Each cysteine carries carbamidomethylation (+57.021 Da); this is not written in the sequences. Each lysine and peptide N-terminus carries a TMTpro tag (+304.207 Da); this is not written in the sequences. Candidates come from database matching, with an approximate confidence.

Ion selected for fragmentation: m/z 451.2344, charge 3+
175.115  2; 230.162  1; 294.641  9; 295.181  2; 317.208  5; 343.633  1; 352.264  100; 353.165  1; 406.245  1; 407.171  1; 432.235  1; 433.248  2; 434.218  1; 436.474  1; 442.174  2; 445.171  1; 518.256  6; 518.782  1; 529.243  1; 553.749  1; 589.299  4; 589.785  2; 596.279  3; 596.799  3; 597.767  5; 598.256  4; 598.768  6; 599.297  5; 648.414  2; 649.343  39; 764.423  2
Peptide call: TAGDDRDAAR (high)
Formula: C47[13C]7H91N17[15N]2O21; Monoisotopic mass: 1350.6812 Da; Cleavages seen: 4 of 9; Organism: Streptomyces formicae; Measured neutral mass: 1350.681 Da
Explained peaks: 175.115 y1, 432.235 y4, 518.256 b7^2, 589.299 b9^2, 649.343 b4

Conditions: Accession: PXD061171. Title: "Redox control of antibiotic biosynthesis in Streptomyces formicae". This sample is of Streptomyces formicae origin. Sample details: material: whole-cell biomass; medium: SFM agar; time: 5 days growth. Protease: trypsin. Which instrument and fragmentation? Orbitrap Eclipse and CID.